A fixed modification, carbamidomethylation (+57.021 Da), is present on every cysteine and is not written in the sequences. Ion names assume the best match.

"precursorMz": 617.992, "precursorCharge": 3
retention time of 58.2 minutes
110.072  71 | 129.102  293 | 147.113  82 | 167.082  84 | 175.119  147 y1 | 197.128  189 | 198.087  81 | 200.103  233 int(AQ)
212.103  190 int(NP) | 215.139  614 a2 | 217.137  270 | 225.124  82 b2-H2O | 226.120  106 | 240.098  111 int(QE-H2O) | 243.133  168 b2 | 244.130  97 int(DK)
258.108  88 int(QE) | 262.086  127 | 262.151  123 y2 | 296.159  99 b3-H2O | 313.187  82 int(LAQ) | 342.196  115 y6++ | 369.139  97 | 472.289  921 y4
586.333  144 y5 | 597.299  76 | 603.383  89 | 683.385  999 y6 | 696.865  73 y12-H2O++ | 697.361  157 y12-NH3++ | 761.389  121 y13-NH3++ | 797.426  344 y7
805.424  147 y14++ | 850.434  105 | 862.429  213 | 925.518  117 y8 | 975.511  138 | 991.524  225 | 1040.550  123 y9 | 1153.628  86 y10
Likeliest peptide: ELAQQELDKNPNPISR
Probability: 99%
Alternatives: none
Modified residues: none | Calculated mass: 1850.9486 Da | Bond coverage: 10 of 15 | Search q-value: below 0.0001 | Source protein: Acyl-[acyl-carrier-protein]--UDP-N-acetylglucosamine O-acyltransferase (lpxA, A0AAI8MPU1) | Species: Helicobacter cinaedi | Residues the ladder does not order: E1-L2, A3-E6, P13-I14

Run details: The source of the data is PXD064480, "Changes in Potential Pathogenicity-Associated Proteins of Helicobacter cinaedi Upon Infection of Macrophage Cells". In terms of species, the sample is from Helicobacter cinaedi CCUG 18818 = ATCC BAA-847. The proteins underwent trypsin digestion. The instrument used was Q Exactive HF.